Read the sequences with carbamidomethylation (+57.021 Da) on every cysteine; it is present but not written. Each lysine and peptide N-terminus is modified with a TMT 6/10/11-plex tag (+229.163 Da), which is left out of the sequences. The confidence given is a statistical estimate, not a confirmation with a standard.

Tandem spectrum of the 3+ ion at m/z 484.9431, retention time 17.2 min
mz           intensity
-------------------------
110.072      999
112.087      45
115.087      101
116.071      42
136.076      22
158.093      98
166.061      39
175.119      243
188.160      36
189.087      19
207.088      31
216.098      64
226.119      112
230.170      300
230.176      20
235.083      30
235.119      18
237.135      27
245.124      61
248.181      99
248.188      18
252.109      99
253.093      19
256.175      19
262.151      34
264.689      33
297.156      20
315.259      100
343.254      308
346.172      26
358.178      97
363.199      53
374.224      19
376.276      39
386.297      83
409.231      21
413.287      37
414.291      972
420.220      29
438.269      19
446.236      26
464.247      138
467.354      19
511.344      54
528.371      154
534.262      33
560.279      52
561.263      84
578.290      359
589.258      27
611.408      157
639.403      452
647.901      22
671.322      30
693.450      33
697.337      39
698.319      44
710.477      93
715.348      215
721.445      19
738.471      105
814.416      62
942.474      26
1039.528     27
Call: LAPQVHNTTSR
How sure: secure, 99%
PTMs: only the fixed ones; Chemical formula: C59[13C]4H106N19[15N]O19; Matched intensity: 85%; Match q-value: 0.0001; From protein: Histone-lysine N-methyltransferase 2A (KMT2A, Q03164); Protein's organism: Homo sapiens; Neutral mass: 1451.807 Da; Stretches of unproven order: none
Fragment annotation:
110.072: imm H
414.291: b2
639.403: b4
578.290: y5
343.254: b1
230.170: cleaved tag
175.119: y1
715.348: y6
611.408: a4
464.247: y4
226.119: internal-PQ
738.471: b5
315.259: a1
252.109: internal-HN
158.093: y1-17
358.178: y6(2+)
710.477: a5
561.263: y5-17
386.297: a2
216.098: internal-NT
814.416: y7
245.124: y2-17
511.344: b3
363.199: y3
560.279: y5-18
112.087: imm R-17
698.319: y6-17
697.337: y6-18
262.151: y2
1039.528: y9
237.135: internal-VH
446.236: y4-18
346.172: y3-17
942.474: y8
297.156: internal-APQ
438.269: b6(2+)
189.087: internal-TS
721.445: b5-17

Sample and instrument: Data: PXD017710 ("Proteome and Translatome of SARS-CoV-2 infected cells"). Sample: Homo sapiens. Experimental condition: run type: fraction series; material: cells; fraction: 8. Protease used: trypsin. The measurements used Q Exactive HF as the mass spectrometer and HCD for fragmentation.